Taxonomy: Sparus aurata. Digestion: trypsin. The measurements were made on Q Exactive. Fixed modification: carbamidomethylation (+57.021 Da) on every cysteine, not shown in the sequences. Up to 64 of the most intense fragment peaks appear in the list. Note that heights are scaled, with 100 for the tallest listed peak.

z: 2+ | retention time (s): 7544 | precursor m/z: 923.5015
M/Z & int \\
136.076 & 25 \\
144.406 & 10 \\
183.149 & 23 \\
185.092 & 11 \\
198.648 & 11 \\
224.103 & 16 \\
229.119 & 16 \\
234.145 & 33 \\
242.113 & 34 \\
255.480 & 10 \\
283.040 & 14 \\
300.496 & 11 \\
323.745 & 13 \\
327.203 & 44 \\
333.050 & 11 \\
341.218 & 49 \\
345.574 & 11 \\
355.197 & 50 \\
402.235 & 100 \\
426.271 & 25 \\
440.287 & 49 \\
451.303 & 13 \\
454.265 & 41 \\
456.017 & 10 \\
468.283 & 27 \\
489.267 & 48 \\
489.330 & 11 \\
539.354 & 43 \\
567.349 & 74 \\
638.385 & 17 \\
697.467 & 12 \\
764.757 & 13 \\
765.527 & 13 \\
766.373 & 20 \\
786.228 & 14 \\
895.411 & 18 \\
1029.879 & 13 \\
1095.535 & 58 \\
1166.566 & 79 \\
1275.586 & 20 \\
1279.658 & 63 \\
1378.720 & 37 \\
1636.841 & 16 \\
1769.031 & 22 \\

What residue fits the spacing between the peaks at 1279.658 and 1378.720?
For a gap of 99.062, the match is valine (V), with residue mass 99.068.

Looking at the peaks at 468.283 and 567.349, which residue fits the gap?
Difference 99.066, in line with valine (V) (residue mass 99.068).

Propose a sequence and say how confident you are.
LPSGLVIASLENYSPASK (high)

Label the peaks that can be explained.
136.076 (imm(Y)) | 183.149 (a2) | 185.092 (PS internal) | 224.103 (PSG-H2O internal) | 234.145 (y2) | 242.113 (PSG internal) | 327.203 (a4) | 355.197 (b4) | 402.235 (y4) | 440.287 (a5) | 454.265 (PSGLV internal) | 468.283 (b5) | 489.267 (y5) | 539.354 (a6) | 567.349 (b6) | 766.373 (y7) | 895.411 (y8) | 1095.535 (y10) | 1166.566 (y11) | 1279.658 (y12) | 1378.720 (y13)

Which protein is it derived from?
Ubiquinol-cytochrome c reductase core protein 2b (UQCRC2, A0A671TVW8), residues 49 to 66.